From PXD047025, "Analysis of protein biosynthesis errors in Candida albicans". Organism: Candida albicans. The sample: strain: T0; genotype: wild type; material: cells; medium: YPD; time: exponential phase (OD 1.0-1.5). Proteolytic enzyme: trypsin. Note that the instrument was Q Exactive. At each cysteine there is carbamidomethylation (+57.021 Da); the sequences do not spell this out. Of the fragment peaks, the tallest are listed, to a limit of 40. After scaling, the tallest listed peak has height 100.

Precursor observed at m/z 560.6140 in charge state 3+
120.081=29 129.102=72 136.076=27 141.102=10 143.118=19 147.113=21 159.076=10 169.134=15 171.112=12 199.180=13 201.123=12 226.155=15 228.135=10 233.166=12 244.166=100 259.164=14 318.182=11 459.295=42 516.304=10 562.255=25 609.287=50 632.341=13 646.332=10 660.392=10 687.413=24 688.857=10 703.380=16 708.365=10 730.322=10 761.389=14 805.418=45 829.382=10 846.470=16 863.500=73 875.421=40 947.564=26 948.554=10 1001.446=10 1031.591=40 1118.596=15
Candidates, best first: {"FKELNENPVSYDPK": "secure, 99%"}
PTMs: none | Molecular formula: C76H114N18O25 | Calculated monoisotopic mass: 1678.8203 Da | Bond coverage: 7 of 13 | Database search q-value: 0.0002 | From protein: Large ribosomal subunit protein mL46 (CAALFM_C500820WA, Q59X93) | Protein's organism: Candida albicans | Measured neutral mass: 1678.820 Da | Order taken from the database: F1-N5, S10-D12
Peak annotations:
120.081=29(Imm-F) 129.102=72(y1-18) 136.076=27(Imm-Y) 141.102=10(none) 143.118=19(none) 147.113=21(y1) 159.076=10(none) 169.134=15(none) 171.112=12(none) 199.180=13(none) 201.123=12(none) 226.155=15(y2-18) 228.135=10(none) 233.166=12(none) 244.166=100(y2) 259.164=14(none) 318.182=11(none) 459.295=42(none) 516.304=10(none) 562.255=25(int(PVSYD)) 609.287=50(y5) 632.341=13(b5) 646.332=10(none) 660.392=10(none) 687.413=24(none) 688.857=10(none) 703.380=16(none) 708.365=10(y6) 730.322=10(none) 761.389=14(b6) 805.418=45(y7) 829.382=10(none) 846.470=16(none) 863.500=73(none) 875.421=40(b7) 947.564=26(none) 948.554=10(none) 1001.446=10(none) 1031.591=40(none) 1118.596=15(none)